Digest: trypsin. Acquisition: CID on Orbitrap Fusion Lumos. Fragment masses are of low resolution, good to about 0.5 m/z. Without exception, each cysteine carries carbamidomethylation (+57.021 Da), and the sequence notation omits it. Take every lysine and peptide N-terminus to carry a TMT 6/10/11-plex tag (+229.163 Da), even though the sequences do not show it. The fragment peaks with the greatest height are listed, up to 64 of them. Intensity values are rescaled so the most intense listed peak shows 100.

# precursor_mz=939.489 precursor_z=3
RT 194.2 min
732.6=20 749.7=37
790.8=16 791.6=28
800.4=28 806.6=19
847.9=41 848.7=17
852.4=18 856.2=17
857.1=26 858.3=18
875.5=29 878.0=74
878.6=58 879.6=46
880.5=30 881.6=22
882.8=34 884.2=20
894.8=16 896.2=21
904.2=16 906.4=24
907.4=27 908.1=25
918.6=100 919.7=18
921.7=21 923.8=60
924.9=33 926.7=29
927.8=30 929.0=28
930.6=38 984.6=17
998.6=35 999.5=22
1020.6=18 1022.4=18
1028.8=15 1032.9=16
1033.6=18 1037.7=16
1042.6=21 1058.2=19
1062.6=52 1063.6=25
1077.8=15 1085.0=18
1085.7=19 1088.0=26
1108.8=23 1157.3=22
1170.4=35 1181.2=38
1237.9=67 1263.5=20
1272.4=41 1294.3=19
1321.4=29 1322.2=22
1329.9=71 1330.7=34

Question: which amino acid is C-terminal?
Arginine (R)

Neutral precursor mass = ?
Applying (m/z − 1.00728) × 3 yields 2815.445 Da.

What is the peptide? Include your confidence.
  ILGEYCSTKEDIQSVMTEVR: near certain

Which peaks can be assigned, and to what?
1062.6 = y9 | 882.8 = y13^2 | 926.7 = y14^2 | 1088.0 = y16^2 | 1181.2 = y18^2 | 1237.9 = y19^2 | 878.0 = b11^2 | 998.6 = b13^2 | 1157.3 = b16^2 | 1272.4 = b18^2 | 1063.6 = y9+i

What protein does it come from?
Coatomer subunit beta (Copb1, P23514), residues 461 to 480.